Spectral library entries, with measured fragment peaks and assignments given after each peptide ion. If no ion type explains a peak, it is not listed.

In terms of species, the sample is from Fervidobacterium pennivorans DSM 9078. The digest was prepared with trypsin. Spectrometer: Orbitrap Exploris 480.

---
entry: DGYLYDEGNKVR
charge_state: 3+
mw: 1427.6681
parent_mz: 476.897
msms:
- [136.076, 100, "immonium Y"]
- [145.061, 5, "a2"]
- [173.056, 4, "b2"]
- [175.119, 8, "y1"]
- [249.160, 18, "internal YL-CO"]
- [251.102, 3, "internal YD-CO"]
- [274.187, 3, "y2"]
- [277.155, 4, "internal YL"]
- [279.098, 4, "internal YD"]
- [287.177, 1, "y5++"]
- [336.117, 5, "b3"]
- [342.693, 5, "y6-H2O++"]
- [343.189, 1, "y6-NH3++"]
- [351.698, 4, "y6++"]
- [392.181, 2, "internal LYD"]
- [402.284, 1, "y3"]
- [409.211, 8, "y7++"]
- [482.233, 2, "y8-NH3++"]
- [490.743, 18, "y8++"]
- [547.286, 7, "y9++"]
- [556.320, 2, "y5-NH3"]
- [573.346, 10, "y5"]
- [684.372, 2, "y6-H2O"]
- [702.391, 11, "y6"]
- [800.396, 3, "y7-NH3"]
- [817.415, 24, "y7"]
- [980.480, 9, "y8"]
Confidence in the match: 99%

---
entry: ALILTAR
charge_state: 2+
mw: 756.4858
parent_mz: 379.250
msms:
- [157.133, 66, "a2"]
- [158.092, 10, "y1-NH3"]
- [175.118, 35, "y1"]
- [185.128, 60, "b2"]
- [199.180, 15, "internal LI-CO"]
- [227.177, 5, "internal LI"]
- [298.214, 7, "b3"]
- [330.177, 12, "y3-NH3"]
- [347.202, 34, "y3"]
- [460.287, 62, "y4"]
- [556.348, 6, "y5-NH3"]
- [573.371, 100, "y5"]
Confidence in the match: 90%

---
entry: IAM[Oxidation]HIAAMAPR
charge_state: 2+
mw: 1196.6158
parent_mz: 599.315
msms:
- [157.134, 8, "a2"]
- [175.119, 7, "y1"]
- [185.128, 16, "b2"]
- [223.156, 8, "internal HI-CO"]
- [251.150, 9, "internal HI"]
- [255.145, 14, "y2-NH3"]
- [272.171, 8, "y2"]
- [285.101, 7, "internal M[Oxidation]H"]
- [332.164, 10, "b3"]
- [343.208, 9, "y3"]
- [356.139, 4, "internal AM[Oxidation]H"]
- [405.225, 11, "b4-CH4SO"]
- [433.737, 30, "y8++"]
- [441.228, 15, "a4"]
- [469.222, 16, "b4"]
- [474.249, 9, "y4"]
- [475.255, 13, "y9-CH4SO++"]
- [507.255, 12, "y9++"]
- [510.774, 11, "y10-CH4SO++"]
- [518.308, 6, "b5-CH4SO"]
- [542.773, 10, "y10++"]
- [545.286, 21, "y5"]
- [554.312, 8, "a5"]
- [567.316, 26, "parent-CH4SO++"]
- [582.307, 8, "b5"]
- [616.323, 100, "y6"]
- [729.407, 61, "y7"]
- [866.466, 44, "y8"]
- [949.504, 9, "y9-CH4SO"]
Confidence in the match: 99%